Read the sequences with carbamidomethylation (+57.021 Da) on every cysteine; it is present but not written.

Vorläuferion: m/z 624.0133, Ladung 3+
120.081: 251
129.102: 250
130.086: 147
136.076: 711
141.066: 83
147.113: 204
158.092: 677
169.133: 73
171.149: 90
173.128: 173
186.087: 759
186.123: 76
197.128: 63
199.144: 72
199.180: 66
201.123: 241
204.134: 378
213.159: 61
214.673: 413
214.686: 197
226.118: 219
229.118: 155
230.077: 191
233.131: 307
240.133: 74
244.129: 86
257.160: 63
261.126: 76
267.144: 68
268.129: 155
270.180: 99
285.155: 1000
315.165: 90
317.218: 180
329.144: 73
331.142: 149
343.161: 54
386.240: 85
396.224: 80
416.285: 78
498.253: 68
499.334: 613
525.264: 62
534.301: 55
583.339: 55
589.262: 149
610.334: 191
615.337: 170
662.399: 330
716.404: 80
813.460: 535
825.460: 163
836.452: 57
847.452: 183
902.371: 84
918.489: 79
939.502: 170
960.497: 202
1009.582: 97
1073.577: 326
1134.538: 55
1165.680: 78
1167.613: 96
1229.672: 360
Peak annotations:
y1 +K	147.113
y2 +G	204.134
y3 +I	317.218
y4 +V	416.285
y6 +HY	716.404
y7 +P	813.460
y8 +M(ox)	960.497
y9 +I	1073.577
y11 +GV	1229.672
y11++	615.337
b2 +NA	186.087
b3 +V	285.155
y1-H2O	129.102
y1-NH3	130.086
y2-H2O	186.123
y9-CH4SO	1009.582
y11-CH4SO++	583.339
b3-H2O	267.144
b3-NH3	268.129
a2	158.092
a3	257.160
internal VV-CO	171.149
internal SI-CO	173.128
internal VV	199.144
internal SI	201.123
internal VI	213.159
internal VGS-H2O	226.118
internal VGS	244.129
internal AVV	270.180
internal GSIG	315.165
internal PHYVI	610.334
Imm-Y	136.076
Likeliest peptide: NAVVGSIGVIM(ox)PHYVIGK [secure, 99%]
Molecular formula: C85H140N22O23S | Monoisotopic mass: 1869.0182 Da | Precursor error: -0.1 ppm | Residues the ladder does not order: N1-A2, V4-I7, G8-V9, H13-Y14
Probably co-isolated: M(ox)LDNVIDLNYYPVRK/3 at m/z 623.66, with b2 261.126, y4 499.334, b5 589.262, y5 662.399, y6 825.460, y7 939.502, y9 1167.613

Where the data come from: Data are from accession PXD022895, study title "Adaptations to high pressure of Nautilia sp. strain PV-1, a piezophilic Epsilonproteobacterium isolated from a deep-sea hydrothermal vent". organism=Nautilia sp. PV-1. Experimental condition: strain: PV-1; material: cells; genome: NZ_CP026530. Enzymatic digestion was performed using trypsin. MS used: Q Exactive HF.